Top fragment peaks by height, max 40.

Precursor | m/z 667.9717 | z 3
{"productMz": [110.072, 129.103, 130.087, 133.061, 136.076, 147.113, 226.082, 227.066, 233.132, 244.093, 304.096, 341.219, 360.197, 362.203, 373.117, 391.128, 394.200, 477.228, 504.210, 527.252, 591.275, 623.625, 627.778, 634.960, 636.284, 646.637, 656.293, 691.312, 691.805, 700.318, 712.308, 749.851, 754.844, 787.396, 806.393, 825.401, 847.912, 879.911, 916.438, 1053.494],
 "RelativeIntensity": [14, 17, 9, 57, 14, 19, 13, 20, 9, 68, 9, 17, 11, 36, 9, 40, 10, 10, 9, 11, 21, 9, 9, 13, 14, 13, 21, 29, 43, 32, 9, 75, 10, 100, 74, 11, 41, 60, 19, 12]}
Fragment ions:
- 147.11: y(1)
- 362.20: y(4)
- 477.23: y(5)
- 591.28: y(6)
- 787.40: y(8)
- 394.20: y(8) 2+
- 916.44: y(9)
- 1053.49: y(10)
- 527.25: y(10) 2+
- 636.28: y(11) 2+
- 700.32: y(12) 2+
- 749.85: y(13) 2+
- 806.39: y(14) 2+
- 879.91: y(15) 2+
- 244.09: b(2)
- 391.13: b(3)
- 504.21: b(4)
- 129.10: y(1)-H2O
- 130.09: y(1)-NH3
- 627.78: y(11)-NH3 2+
- 691.31: y(12)-H2O 2+
- 691.81: y(12)-NH3 2+
- 847.91: y(15)-CH4SO 2+
- 226.08: b(2)-H2O
- 227.07: b(2)-NH3
- 373.12: b(3)-H2O
- 646.64: parent-CH4SO 3+
- 341.22: internal LVQ
- 360.20: internal M[Oxidation]LV
- 110.07: H immonium
Candidates, best first:
- DQM[Oxidation]LVQW[Dioxidation]HEPVNDGGTK	good
Share of listed intensity explained: 84%; Cleavages seen: 12 of 16; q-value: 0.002; Protein match: Titin (TTN, Q8WZ42); Protein's organism: Homo sapiens; Residues whose order the peaks leave open: D1-Q2, P10-V11, G14-T16

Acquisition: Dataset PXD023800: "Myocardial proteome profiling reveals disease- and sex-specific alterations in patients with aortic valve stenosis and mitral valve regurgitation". Organism: Homo sapiens. Sample conditions: run type: pooled QC; method: Q Exactive HF-X, label-free data-dependent acquisition, unfractionated. The digesting enzyme was trypsin. Fragmentation was done with HCD.